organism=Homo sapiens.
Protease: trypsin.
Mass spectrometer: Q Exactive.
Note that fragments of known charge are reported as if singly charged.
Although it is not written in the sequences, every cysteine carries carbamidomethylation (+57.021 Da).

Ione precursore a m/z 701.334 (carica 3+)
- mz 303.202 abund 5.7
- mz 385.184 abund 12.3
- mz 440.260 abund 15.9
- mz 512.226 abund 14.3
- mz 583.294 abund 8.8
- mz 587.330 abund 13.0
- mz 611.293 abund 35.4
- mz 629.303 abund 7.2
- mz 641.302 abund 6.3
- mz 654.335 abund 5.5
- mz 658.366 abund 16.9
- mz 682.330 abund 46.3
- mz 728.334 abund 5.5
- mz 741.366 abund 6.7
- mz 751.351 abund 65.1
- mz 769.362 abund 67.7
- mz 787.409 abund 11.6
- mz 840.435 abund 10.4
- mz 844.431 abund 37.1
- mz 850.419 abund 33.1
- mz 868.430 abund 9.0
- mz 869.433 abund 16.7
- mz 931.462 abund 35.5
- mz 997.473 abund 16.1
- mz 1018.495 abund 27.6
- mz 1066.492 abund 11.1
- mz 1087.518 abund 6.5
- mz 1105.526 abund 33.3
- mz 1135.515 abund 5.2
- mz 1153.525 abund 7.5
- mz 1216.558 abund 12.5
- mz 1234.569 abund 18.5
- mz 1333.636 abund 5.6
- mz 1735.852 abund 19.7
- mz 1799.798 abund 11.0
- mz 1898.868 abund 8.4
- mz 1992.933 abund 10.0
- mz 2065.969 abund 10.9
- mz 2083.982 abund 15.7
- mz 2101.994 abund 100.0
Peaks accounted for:
303.202,y3
440.260,y4
587.330,y5
658.366,y6
787.409,y7
844.431,y8
931.462,y9
1018.495,y10
1105.526,y11
1234.569,y12
1333.636,y13
512.226,b5
611.293,b6
682.330,b7
769.362,b8
385.184,b8 2+
868.430,b9
997.473,b10
1799.798,b18
1898.868,b19
1087.518,y11-H2O
1216.558,y12-H2O
751.351,b8-H2O
850.419,b9-H2O
1066.492,b11-H2O
1153.525,b12-H2O
583.294,a6
654.335,a7
741.366,a8
840.435,a9
2101.994,prec
Candidate: HT(-18.01)FSGVASVESSSGEAFHVGK (possible, 40%); else HTFS(-18.01)GVASVESSSGEAFHVGK (unlikely, 35%); else HTFSGVAS(-18.01)VESSSGEAFHVGK (unlikely, 10%)
From protein: Alpha-2-HS-glycoprotein (AHSG, P12763)
Location: 313-333